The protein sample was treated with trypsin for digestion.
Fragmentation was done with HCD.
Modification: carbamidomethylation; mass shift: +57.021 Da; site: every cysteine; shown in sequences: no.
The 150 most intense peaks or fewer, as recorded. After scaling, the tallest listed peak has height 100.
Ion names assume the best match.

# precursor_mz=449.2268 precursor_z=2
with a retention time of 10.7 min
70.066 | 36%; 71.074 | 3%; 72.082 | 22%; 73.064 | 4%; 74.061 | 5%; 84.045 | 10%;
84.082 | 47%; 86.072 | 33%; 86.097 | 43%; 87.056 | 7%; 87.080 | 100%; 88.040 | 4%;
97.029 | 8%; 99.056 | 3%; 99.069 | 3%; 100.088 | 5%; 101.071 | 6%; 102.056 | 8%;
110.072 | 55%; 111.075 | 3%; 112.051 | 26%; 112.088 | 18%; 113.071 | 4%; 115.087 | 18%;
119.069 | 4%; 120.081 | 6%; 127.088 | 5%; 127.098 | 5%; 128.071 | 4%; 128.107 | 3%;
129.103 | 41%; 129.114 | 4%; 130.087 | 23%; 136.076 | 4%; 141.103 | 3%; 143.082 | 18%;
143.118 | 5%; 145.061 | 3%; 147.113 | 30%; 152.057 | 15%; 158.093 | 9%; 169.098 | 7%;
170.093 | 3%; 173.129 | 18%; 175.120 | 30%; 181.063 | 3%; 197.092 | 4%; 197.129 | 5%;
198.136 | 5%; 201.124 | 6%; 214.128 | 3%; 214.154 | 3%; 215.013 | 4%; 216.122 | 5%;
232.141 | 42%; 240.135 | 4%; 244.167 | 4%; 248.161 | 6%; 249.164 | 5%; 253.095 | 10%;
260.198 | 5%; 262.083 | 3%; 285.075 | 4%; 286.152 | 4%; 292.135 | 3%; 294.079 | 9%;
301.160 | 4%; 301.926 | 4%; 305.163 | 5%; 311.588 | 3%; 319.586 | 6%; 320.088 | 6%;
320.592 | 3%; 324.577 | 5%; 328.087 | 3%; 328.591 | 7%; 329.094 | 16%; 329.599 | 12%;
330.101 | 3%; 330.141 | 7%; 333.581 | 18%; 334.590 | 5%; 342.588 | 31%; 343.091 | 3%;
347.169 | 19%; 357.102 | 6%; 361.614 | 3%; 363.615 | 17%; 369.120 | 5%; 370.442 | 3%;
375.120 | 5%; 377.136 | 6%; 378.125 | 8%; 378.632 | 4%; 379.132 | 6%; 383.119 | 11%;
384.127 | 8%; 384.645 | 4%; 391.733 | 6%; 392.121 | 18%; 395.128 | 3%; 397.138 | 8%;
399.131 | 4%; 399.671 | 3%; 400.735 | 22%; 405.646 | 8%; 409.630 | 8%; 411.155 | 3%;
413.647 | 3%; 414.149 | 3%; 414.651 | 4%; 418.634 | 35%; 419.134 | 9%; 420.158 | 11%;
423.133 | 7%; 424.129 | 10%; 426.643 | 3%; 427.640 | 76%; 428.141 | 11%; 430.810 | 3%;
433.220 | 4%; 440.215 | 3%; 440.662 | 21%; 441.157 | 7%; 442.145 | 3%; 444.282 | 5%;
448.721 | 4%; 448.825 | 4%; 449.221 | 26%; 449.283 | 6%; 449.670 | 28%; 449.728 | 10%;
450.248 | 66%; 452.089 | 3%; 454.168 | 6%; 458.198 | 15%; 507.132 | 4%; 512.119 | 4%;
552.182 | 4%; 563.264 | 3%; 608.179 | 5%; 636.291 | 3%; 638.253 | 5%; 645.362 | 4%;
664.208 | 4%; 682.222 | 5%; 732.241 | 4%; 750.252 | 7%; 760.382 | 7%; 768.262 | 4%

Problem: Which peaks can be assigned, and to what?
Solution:
y1 +K: 147.113
y2 +I: 260.198
y4 +PS: 444.282
y7 +GGS: 645.362
y8 +D: 760.382
b2 +HD: 253.095
b5 +GGS: 454.168
b7 +PS: 638.253
y1-H2O: 129.103
y1-NH3: 130.087
y4-NH3++: 214.128
p-H2O++: 440.215
imm. P: 70.066
imm. K-NH3: 84.082
imm. L/I: 86.097
imm. D: 88.040
imm. H: 110.072
imm. H iso1: 111.075

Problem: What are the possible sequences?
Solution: HDGGSPSIK, 98%

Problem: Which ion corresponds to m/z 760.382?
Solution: The peak at m/z 760.382 is y8: the last 8 residues (DGGSPSIK), charge 1+.

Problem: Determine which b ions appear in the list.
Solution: b2, b5 and b7.

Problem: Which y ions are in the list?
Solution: y1, y2, y4, y7 and y8.